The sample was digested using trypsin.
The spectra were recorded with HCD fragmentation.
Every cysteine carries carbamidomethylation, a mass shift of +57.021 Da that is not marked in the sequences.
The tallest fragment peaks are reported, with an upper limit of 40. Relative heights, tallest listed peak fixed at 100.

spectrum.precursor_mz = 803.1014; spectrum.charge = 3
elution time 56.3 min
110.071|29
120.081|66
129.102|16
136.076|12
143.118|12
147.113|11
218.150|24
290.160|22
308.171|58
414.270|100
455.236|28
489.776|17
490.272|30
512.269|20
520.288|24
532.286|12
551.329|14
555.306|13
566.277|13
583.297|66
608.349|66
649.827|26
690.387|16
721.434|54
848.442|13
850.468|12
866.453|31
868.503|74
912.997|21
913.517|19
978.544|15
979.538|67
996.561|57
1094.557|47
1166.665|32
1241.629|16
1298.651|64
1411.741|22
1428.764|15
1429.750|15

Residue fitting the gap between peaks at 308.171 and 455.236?
It works out to 147.065, which fits phenylalanine (F) (residue mass 147.068).

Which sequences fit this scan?
  GLHFQPSVLDFGIQFLGHPVAK (99%)

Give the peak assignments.
110.071 = imm H; 120.081 = imm F; 129.102 = y1-H2O; 143.118 = a2; 147.113 = y1; 218.150 = y2; 290.160 = b3-H2O; 308.171 = b3; 414.270 = y4; 455.236 = b4; 490.272 = b9(2+); 512.269 = PSVLD internal; 551.329 = y5; 555.306 = a5; 566.277 = b5-NH3; 583.297 = b5; 608.349 = y6; 649.827 = b12(2+); 721.434 = y7; 848.442 = b8-H2O; 866.453 = b8; 868.503 = y8; 912.997 = y17(2+); 979.538 = b9; 996.561 = y9; 1094.557 = b10; 1166.665 = y11; 1241.629 = b11; 1298.651 = b12; 1411.741 = b13; 1428.764 = y13

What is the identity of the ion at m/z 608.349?
Identity of m/z 608.349: y6 - the last 6 residues (GHPVAK), charge 1+.

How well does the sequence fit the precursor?
The expected m/z is 803.1022, making the error -1.0 ppm.

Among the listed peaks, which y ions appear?
y1, y2, y4, y5, y6, y7, y8, y9, y11, y13 and y17.

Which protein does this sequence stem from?
Transmembrane protein 131-like (TMEM131L, A2VDJ0), residues 90 to 111.